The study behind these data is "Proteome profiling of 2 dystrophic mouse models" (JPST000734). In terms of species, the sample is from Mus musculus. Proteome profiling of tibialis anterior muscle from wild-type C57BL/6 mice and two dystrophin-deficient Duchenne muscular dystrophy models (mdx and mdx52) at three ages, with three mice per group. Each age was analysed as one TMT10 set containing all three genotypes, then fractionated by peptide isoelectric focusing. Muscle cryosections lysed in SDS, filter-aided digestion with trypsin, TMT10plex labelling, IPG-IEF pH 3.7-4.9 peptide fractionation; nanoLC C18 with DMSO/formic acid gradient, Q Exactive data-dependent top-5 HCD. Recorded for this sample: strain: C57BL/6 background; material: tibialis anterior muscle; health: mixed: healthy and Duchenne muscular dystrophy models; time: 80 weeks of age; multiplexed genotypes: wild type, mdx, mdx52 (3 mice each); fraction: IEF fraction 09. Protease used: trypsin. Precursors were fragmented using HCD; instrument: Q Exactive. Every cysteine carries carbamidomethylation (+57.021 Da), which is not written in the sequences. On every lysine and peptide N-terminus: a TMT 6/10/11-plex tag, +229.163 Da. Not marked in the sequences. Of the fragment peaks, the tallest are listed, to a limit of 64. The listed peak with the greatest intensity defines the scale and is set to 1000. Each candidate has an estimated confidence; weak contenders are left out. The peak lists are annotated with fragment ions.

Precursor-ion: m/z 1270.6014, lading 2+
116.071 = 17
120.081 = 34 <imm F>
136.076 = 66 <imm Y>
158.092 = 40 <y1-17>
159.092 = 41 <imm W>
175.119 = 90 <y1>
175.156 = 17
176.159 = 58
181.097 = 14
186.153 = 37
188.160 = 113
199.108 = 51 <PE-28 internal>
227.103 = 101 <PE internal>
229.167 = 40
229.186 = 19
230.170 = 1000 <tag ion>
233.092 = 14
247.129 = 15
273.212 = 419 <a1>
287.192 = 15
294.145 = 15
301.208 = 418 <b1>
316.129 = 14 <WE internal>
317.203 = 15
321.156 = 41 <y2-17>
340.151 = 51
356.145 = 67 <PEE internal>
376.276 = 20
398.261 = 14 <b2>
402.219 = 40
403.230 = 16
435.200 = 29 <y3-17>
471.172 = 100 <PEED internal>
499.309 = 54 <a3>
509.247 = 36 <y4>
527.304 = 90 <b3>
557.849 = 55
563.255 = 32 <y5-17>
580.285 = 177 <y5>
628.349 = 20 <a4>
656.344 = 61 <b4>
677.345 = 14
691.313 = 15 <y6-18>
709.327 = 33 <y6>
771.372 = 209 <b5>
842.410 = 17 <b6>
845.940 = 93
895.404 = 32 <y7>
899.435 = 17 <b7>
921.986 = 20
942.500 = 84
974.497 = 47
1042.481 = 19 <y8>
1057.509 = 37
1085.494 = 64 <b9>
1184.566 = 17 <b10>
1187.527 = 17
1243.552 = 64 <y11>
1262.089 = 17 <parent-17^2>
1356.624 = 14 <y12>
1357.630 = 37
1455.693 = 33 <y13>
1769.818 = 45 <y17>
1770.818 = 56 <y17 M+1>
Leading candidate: APEEDAGGEVLGGSFWEAGNYR (prob. 0.99)
Mods: only the fixed ones | Chemical formula: C109[13C]4H163N28[15N]O38 | Calculated monoisotopic mass: 2539.1818 Da | Precursor error: +2.5 ppm | Bonds covered: 16 of 21 | Protein: Protein kinase C and casein kinase II substrate protein 3 (Pacsin3, Q99JB8) | Position in protein: 2-23 | Organism: Mus musculus | Observed mass: 2539.188 Da | Residues the ladder does not order: G8-E9, G12-S14, G19-Y21